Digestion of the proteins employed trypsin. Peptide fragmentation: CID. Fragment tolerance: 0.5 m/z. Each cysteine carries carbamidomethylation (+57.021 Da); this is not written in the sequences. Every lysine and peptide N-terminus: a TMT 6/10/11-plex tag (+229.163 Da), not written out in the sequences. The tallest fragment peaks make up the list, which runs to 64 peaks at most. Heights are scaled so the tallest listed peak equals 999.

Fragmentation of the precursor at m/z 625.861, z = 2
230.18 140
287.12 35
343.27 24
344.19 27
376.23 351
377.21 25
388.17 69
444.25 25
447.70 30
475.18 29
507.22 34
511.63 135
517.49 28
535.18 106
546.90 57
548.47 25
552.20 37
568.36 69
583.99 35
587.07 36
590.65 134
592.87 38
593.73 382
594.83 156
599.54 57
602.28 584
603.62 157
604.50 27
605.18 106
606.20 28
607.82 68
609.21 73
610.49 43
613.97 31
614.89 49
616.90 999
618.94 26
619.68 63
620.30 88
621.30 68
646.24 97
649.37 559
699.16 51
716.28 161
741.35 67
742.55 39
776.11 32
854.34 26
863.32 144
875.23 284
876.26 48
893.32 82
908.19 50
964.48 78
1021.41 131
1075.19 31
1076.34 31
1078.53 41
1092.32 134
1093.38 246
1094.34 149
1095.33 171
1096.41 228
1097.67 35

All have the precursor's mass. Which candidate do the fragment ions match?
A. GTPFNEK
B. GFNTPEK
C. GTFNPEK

Candidate C.

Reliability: highly likely, 95%
Identified fragments: [(287.12, "b1"), (376.23, "y1"), (377.21, "y1 isotope"), (388.17, "b2"), (507.22, "a3"), (535.18, "b3"), (602.28, "y3"), (616.90, "precursor-H2O^2+"), (649.37, "b4"), (716.28, "y4"), (863.32, "y5"), (875.23, "b6"), (876.26, "b6 isotope"), (964.48, "y6")]